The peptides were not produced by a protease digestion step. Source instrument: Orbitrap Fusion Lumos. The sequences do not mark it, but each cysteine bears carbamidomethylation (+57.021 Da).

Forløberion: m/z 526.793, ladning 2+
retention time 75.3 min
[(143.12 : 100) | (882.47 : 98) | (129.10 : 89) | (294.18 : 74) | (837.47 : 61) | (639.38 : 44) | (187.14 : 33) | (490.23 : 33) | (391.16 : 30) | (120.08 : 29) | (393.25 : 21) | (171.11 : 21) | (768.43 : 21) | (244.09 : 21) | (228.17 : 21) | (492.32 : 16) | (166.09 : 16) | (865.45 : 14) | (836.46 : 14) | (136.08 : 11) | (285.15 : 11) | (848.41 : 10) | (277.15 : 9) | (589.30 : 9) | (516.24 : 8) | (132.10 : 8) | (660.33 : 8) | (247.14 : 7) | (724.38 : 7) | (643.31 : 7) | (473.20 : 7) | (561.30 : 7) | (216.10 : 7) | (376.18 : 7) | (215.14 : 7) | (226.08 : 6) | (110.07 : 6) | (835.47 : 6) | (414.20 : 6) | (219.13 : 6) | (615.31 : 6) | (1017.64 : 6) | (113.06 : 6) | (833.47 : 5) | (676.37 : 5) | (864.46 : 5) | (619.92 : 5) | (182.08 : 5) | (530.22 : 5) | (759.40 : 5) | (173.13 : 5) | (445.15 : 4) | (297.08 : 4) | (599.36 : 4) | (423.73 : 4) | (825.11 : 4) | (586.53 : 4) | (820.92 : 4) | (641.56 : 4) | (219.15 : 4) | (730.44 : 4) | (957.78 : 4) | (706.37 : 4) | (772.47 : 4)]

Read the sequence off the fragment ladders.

The neutral mass calculated from the precursor m/z 526.793 and charge 2+ is 1051.571 Da.

y ladder, starting at 19.018 for water plus a proton, read from the C-terminus:
y1 166.09: +147.07 = F
y2 294.18: +128.09 = K
y3 393.25: +99.07 = V
y4 492.32: +99.07 = V
y5 639.38: +147.06 = F
y6 768.43: +129.05 = E
y7 882.47: +114.04 = N
Gap from the last y ion to MH+: 170.11 = a gap that could be A + V, or G + L/I

Take a proton (1.007) as the start and read the b series from the N-terminus:
b2 171.11: +170.10 = a gap that could be A + V, or G + L/I
b3 285.15: +114.04 = N
b4 414.20: +129.05 = E
b6 660.33: +246.13 = a gap that could be F + V
b7 759.40: +99.07 = V
Spacing between the final b ion and MH+ minus water: 275.17 = a gap that could be F + K

That gives [gap 170.10]NEFVVKF; these steps do not settle the rest.

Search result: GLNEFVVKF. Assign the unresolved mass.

GL accounts for the 170.10 gap (calc. 170.106).
The whole peptide comes to 1051.570 Da, against 1051.571 measured.

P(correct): 99%
Peak identities: 166.09: y1, 294.18: y2, 393.25: y3, 492.32: y4, 639.38: y5, 768.43: y6, 882.47: y7, 171.11: b2, 285.15: b3, 414.20: b4, 660.33: b6, 759.40: b7, 277.15: y2-NH3, 864.46: y7-H2O, 865.45: y7-NH3, 643.31: b6-NH3, 143.12: a2, 216.10: internal NE-CO, 219.15: internal FV-CO, 226.08: internal NE-H2O, 228.17: internal VK, 244.09: internal NE, 247.14: internal FV, 376.18: internal EFV, 391.16: internal NEF, 490.23: internal NEFV, 120.08: imm. F